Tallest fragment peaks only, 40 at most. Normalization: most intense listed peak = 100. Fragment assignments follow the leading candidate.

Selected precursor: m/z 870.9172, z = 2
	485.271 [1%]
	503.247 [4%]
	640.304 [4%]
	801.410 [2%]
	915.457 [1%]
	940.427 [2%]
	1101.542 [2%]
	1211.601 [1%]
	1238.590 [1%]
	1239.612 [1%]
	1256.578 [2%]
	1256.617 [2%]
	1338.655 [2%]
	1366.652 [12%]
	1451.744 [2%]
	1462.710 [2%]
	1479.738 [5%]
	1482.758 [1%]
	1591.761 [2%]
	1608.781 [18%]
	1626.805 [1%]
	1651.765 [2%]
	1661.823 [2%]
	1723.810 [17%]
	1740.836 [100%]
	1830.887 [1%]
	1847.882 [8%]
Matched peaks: b4 485.271; y4 503.247; y5 640.304; b7 801.410; b8 915.457; y7 940.427; b9 1101.542; b10 1238.590; y10 1256.578; a11 1338.655; b11 1366.652; a12 1451.744; b12-NH3 1462.710; b12 1479.738; b13-NH3 1591.761; b13 1608.781; precursor 1740.836
Rank 1: KINESTQNWHQLEN
Posterior probability: 0.99
Error: -1.6 ppm
Intensity explained: 81%
Bonds covered: 8 of 13
From protein: Calponin-1 (CNN1, P51911)
Location: 74-87
Protein's organism: Homo sapiens
Peptide ends: one end was not made by the enzyme
Order taken from the database: K1-E4, S5-Q7

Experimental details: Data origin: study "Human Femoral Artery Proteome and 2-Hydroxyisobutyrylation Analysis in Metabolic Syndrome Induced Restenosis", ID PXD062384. The sample was obtained from Homo sapiens. Digest: trypsin. The mass spectrometer was timsTOF Pro. Fragment m/z values are singly charged equivalents where a charge could be assigned, and as recorded otherwise.